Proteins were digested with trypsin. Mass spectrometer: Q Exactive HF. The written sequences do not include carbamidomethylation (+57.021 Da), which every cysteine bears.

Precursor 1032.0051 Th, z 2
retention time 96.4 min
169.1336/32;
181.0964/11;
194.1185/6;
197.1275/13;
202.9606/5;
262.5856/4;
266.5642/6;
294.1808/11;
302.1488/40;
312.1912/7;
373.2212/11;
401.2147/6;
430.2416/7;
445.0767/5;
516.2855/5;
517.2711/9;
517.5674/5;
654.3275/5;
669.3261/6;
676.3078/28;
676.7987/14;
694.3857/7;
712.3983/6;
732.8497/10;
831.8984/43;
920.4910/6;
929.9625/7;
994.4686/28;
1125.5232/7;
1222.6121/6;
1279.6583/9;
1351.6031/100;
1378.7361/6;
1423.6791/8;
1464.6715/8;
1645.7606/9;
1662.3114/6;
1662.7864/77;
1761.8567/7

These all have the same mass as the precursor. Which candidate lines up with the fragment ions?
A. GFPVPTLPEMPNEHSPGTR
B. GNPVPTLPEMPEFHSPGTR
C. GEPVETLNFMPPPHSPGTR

Answer A: GFPVPTLPEMPNEHSPGTR.

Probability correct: 99%
Fragment annotation:
* 169.1336 = PV-CO internal
* 197.1275 = PV internal
* 294.1808 = PVP internal
* 302.1488 = b3
* 312.1912 = PTL internal
* 373.2212 = a4
* 401.2147 = b4
* 430.2416 = y4
* 517.2711 = y5
* 654.3275 = y6
* 669.3261 = PTLPEM internal
* 676.3078 = y12^2
* 694.3857 = b7-H2O
* 712.3983 = b7
* 732.8497 = y13^2
* 831.8984 = y15^2
* 920.4910 = b9-H2O
* 929.9625 = y17^2
* 994.4686 = y9
* 1125.5232 = y10
* 1351.6031 = y12
* 1464.6715 = y13
* 1645.7606 = y15-NH3
* 1662.7864 = y15
* 1761.8567 = y16